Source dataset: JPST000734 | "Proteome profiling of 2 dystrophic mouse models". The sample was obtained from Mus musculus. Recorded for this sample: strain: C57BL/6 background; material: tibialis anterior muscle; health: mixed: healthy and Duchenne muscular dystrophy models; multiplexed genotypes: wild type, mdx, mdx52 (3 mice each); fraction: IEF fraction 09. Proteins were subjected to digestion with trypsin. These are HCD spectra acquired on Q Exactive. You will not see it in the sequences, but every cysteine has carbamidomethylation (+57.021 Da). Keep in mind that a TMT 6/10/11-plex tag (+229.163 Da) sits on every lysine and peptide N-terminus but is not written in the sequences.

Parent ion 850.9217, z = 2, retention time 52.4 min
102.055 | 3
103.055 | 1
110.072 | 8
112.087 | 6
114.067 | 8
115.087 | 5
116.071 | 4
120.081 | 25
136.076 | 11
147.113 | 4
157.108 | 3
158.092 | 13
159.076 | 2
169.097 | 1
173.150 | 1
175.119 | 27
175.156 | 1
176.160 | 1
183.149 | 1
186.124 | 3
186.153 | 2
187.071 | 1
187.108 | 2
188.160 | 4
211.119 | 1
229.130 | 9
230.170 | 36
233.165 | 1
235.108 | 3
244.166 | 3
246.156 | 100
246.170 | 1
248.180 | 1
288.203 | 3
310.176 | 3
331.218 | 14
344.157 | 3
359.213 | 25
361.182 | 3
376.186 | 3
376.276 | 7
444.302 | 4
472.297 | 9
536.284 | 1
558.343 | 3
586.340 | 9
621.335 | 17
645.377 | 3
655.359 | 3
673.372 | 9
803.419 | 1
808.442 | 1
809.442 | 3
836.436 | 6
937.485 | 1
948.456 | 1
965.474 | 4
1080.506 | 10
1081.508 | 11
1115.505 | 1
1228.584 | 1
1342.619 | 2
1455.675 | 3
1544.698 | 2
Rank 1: ELNSYEDFLDAR (confidence 99%)
Bonds covered: 10 of 11
Source protein: Leucyl-cystinyl aminopeptidase (Lnpep, Q8C129)
Position in protein: 504-515
Order not fixed by the main ion series: F8-L9
Fragment ions:
175.12 y1+
246.16 y2+
361.18 y3+
621.34 y5+
1115.51 y9+
1342.62 y11+
359.21 b1+
472.30 b2+
586.34 b3+
673.37 b4+
836.44 b5+
965.47 b6+
1080.51 b7+
1455.68 b10+
157.11 y1-H2O+
158.09 y1-NH3+
229.13 y2-NH3+
344.16 y3-NH3+
655.36 b4-H2O+
948.46 b6-NH3+
331.22 a1+
444.30 a2+
558.34 a3+
645.38 a4+
808.44 a5+
937.49 a6+
159.08 int. DA-CO
187.07 int. DA
376.19 int. DFL
102.06 imm(E)
112.09 imm(R-NH3)
120.08 imm(F)
136.08 imm(Y)
230.17 intact tag
1081.51 b7+ iso1